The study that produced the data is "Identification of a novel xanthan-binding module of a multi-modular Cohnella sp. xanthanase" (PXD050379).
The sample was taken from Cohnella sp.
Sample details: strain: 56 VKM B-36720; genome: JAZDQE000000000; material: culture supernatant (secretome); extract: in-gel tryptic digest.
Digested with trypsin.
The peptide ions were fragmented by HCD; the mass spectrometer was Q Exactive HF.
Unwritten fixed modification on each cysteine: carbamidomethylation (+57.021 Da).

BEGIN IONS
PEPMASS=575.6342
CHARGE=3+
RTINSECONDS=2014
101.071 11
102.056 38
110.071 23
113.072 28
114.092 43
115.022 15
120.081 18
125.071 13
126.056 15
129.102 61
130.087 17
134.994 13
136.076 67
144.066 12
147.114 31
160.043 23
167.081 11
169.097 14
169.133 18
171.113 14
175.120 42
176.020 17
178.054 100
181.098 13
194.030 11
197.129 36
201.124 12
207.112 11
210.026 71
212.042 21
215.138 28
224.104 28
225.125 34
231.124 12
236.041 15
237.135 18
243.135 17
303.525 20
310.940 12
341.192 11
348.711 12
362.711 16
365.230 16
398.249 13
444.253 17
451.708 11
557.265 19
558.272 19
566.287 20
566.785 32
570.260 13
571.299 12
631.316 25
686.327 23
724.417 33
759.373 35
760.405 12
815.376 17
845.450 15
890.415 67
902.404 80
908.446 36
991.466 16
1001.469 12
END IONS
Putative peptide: KHVPVYVSEDMVGHK - very high
Modified residues: none | Molecular formula: C77H121N21O22S | Mass error: +5.3 ppm | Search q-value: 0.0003 | Observed mass: 1723.881 Da | Order not shown by the fragments: K1-V3, P4-Y6, M11-V12, G13-H14
Peak labels: 147.114 [y1]; 341.192 [y3]; 571.299 [y5]; 686.327 [y6]; 815.376 [y7]; 902.404 [y8]; 451.708 [y8 2+]; 1001.469 [y9]; 365.230 [b3]; 724.417 [b6]; 362.711 [b6 2+]; 129.102 [y1-H2O]; 130.087 [y1-NH3]; 125.071 [b2-NH3 2+]; 102.056 [imm. E]; 110.071 [imm. H]; 136.076 [imm. Y]